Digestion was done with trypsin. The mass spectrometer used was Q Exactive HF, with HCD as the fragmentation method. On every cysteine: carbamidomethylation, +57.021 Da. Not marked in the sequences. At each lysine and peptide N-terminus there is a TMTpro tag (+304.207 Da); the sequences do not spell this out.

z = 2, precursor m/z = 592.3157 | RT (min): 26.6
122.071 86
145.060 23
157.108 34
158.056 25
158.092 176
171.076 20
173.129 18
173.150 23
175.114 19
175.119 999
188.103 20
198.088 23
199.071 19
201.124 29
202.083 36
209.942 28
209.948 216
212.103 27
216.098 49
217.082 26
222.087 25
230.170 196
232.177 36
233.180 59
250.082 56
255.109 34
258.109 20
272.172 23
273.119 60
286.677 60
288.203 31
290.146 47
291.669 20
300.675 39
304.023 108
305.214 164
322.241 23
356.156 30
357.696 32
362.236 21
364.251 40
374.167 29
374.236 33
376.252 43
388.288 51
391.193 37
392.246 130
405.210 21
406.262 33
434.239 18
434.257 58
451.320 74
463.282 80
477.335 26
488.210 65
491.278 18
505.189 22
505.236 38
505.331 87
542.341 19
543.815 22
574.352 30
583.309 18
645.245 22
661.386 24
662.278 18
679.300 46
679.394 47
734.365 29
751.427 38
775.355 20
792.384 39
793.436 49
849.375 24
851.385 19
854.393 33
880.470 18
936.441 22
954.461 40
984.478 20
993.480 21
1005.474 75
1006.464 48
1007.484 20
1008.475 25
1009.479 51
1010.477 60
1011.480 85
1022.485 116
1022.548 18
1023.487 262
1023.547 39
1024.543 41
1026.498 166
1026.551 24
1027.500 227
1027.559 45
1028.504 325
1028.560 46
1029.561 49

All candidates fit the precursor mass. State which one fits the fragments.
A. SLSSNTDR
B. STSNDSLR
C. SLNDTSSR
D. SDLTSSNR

The peptide is SLSSNTDR (A).

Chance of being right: 0.99
Labelled peaks:
ion	m/z
y1-H2O	157.108
y1-NH3	158.092
y1	175.119
y2-NH3	273.119
y2	290.146
intact tag	305.214
a1	364.251
y3-NH3	374.167
y3	391.193
b1	392.246
a2	477.335
y4-NH3	488.210
y4	505.236
b2	505.331
b3-H2O	574.352
p-H2O^2	583.309
b4-H2O	661.386
y6-NH3	662.278
y6	679.300
b4	679.394
y7-NH3	775.355
y7	792.384
b5	793.436